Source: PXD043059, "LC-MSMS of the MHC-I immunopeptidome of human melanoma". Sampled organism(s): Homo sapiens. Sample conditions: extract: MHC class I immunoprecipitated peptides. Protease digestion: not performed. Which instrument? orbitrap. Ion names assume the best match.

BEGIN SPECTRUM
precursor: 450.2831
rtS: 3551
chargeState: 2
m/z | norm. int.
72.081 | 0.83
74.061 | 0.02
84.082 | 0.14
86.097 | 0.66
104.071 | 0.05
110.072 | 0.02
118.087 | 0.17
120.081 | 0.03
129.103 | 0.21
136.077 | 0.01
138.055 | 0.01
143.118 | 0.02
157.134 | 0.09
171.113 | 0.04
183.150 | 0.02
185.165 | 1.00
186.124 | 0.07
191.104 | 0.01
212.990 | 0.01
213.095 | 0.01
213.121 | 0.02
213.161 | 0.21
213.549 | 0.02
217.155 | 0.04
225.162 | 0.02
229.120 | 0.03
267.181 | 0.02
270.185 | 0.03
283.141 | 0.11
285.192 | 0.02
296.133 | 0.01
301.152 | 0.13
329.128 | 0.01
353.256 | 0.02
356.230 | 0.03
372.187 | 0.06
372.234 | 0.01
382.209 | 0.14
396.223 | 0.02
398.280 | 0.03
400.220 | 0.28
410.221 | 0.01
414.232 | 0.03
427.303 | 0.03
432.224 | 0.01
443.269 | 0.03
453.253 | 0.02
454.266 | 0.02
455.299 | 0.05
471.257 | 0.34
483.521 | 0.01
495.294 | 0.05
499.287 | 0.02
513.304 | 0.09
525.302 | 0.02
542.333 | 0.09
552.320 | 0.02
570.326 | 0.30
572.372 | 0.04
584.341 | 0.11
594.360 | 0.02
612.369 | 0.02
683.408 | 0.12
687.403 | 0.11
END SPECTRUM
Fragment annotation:
118.087 → y1+
217.155 → y2+
572.372 → y6+
687.403 → y7+
213.161 → b2+
513.304 → b5+
612.369 → b6+
683.408 → b7+
495.294 → b5-H2O+
594.360 → b6-H2O+
185.165 → a2+
143.118 → VA-CO internal
171.113 → VA internal
186.124 → GK internal
229.120 → LD internal
285.192 → GKV internal
301.152 → DGK internal
356.230 → GKVA internal
400.220 → DGKV internal
414.232 → LDGK internal
72.081 → immonium V
84.082 → immonium K-NH3
86.097 → immonium L/I
ID: VLDGKVAVV
Reliability: 99%
Modified residues: none
Molecular formula: C41H74N10O12
Theoretical neutral mass: 898.5488 Da
Mass error: +3.2 ppm
Matched intensity: 67%
Bonds covered: 6 of 8
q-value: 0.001
Order not fixed by the main ion series: V1-L2, G4-K5